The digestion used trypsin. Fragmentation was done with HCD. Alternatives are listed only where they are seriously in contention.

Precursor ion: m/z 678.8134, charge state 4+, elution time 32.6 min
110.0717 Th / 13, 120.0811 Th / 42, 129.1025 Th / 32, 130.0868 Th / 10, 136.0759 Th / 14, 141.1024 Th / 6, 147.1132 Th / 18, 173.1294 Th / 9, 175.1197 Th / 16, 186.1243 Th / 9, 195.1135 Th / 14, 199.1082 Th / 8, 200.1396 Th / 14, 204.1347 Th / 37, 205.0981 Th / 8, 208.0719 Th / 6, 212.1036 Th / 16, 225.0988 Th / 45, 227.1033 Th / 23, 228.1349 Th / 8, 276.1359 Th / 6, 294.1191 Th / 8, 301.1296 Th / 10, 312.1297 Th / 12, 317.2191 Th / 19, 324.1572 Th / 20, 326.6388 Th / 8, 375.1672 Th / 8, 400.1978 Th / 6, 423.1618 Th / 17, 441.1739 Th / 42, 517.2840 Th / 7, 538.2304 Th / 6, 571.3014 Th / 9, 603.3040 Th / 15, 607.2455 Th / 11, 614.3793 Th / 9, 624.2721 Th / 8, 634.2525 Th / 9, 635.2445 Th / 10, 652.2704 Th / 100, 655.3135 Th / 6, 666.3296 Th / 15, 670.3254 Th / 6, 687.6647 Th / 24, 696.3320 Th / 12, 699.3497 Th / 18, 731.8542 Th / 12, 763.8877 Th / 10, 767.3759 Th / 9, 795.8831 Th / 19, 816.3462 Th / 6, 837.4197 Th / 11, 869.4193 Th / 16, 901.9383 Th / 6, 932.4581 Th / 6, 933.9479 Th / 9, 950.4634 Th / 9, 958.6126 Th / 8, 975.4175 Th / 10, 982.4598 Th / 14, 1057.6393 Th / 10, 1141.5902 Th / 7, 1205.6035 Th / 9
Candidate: SHSEPNPPEFGAAADGDADRNM[+15.9949]ILGK (secure, 99%)
Molecular formula: C113H174N34O42S; Bonds covered: 17 of 25; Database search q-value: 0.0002; Measured neutral mass: 2711.224 Da
Interpreted peaks: 652.2704 [b6]; 225.0988 [b2]; 120.0811 [immonium F]; 441.1739 [b4]; 204.1347 [y2]; 129.1025 [y1-H2O]; 687.6647 [y20(3+)]; 227.1033 [int EP]; 324.1572 [int PPE]; 795.8831 [y16(2+)]; 317.2191 [y3]; 147.1132 [y1]; 423.1618 [b4-H2O]; 869.4193 [y17(2+)]; 212.1036 [int PN]; 603.3040 [y11(2+)]; 982.4598 [y19(2+)]; 195.1135 [int PP]; 110.0717 [immonium H]; 731.8542 [y14(2+)]; 696.3320 [y13(2+)]; 312.1297 [b3]; 837.4197 [y17-CH4SO(2+)]; 763.8877 [y16-CH4SO(2+)]; 635.2445 [b6-NH3]; 130.0868 [y1-NH3]; 975.4175 [b9]; 186.1243 [y2-H2O]; 950.4634 [y19-CH4SO(2+)]; 1205.6035 [y11]; 634.2525 [b6-H2O]; 767.3759 [y15(2+)]; 571.3014 [y11-CH4SO(2+)]; 933.9479 [y18(2+)]; 624.2721 [a6]; 205.0981 [int FG]; 199.1082 [int EP-CO]; 294.1191 [b3-H2O]; 326.6388 [b6(2+)]; 375.1672 [b7(2+)]; 517.2840 [y9(2+)]; 276.1359 [int FGA]; 538.2304 [b5]; 655.3135 [y19(3+)]; 901.9383 [y18-CH4SO(2+)]